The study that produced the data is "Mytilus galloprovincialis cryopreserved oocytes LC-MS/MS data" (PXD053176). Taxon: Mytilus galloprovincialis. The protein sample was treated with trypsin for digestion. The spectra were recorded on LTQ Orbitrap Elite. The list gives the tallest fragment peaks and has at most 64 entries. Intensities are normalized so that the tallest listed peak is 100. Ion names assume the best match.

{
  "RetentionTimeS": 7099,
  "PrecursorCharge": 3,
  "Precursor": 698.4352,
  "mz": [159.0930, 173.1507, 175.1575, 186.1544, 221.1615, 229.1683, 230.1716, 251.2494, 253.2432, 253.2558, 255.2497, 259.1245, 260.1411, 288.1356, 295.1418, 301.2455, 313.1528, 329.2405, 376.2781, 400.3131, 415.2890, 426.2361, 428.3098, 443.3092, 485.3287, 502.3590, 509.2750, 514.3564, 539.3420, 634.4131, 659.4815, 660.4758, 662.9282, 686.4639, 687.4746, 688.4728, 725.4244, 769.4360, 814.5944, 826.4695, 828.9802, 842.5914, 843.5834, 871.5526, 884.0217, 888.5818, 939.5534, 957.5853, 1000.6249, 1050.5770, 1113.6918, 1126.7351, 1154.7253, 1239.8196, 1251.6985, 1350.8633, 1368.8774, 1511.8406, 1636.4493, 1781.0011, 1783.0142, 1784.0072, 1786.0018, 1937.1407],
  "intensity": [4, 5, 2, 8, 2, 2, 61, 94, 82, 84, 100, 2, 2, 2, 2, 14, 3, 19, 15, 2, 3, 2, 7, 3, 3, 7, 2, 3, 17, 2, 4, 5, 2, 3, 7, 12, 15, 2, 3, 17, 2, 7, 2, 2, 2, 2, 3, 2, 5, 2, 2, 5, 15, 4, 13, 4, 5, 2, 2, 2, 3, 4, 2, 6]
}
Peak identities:
y_1: 376.2781
y_2: 539.3420
y_3: 725.4244
y_4: 826.4695
y_5: 939.5534
y_8: 1251.6985
b_1: 329.2405
b_2: 428.3098
b_3: 485.3287
b_4: 842.5914
b_7: 1154.7253
b_8^2: 634.4131
b_9: 1368.8774
b_9-H2O: 1350.8633
a_1: 301.2455
a_2: 400.3131
a_4: 814.5944
a_7: 1126.7351
PSQ-H2O internal: 295.1418
PSQ internal: 313.1528
PSQI internal: 426.2361
VGK[+229.1629] internal: 514.3564
Imm-W: 159.0930
cleaved tag: 230.1716
Best match: [+229.1629]-VVGK[+229.1629]PSQITWYK[+229.1629]
Probability: 99%
PTMs: a TMT 6/10/11-plex tag on the N-terminus, a TMT 6/10/11-plex tag on K4 and a TMT 6/10/11-plex tag on K12
Matched intensity: 34%
Cleavages seen: 9 of 11
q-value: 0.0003
Observed mass: 2092.284 Da